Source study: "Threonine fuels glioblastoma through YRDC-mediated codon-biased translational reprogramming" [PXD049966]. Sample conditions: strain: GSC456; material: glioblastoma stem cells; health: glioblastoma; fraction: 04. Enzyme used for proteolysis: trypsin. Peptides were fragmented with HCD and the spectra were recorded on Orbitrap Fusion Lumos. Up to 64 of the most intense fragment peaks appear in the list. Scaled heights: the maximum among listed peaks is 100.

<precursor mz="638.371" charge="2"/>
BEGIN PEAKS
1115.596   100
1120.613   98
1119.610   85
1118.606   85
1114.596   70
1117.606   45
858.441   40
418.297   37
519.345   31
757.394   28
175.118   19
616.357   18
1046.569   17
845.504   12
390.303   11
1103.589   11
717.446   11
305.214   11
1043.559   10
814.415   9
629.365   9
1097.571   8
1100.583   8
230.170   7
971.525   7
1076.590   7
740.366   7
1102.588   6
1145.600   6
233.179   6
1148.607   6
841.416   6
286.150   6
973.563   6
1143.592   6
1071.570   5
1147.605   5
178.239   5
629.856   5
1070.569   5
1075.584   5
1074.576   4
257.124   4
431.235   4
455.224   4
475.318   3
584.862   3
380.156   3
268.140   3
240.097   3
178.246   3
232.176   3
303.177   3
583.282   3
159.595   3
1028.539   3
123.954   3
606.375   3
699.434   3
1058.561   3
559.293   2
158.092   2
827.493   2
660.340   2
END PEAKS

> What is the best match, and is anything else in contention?
(tmtpro)-ITPTQQQR
Estimated confidence: confident

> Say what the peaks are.
175.118 [y1], 303.177 [y2], 431.235 [y3], 559.293 [y4], 660.340 [y5], 757.394 [y6], 858.441 [y7], 418.297 [b1], 519.345 [b2], 717.446 [b4], 845.504 [b5], 973.563 [b6], 158.092 [y1-NH3], 286.150 [y2-NH3], 740.366 [y6-NH3], 841.416 [y7-NH3], 699.434 [b4-H2O], 827.493 [b5-H2O], 390.303 [a1], 629.365 [precursor-H2O 2+], 629.856 [precursor-NH3 2+], 455.224 [int(PTQQ)], 583.282 [int(PTQQQ)], 305.214 [whole tag]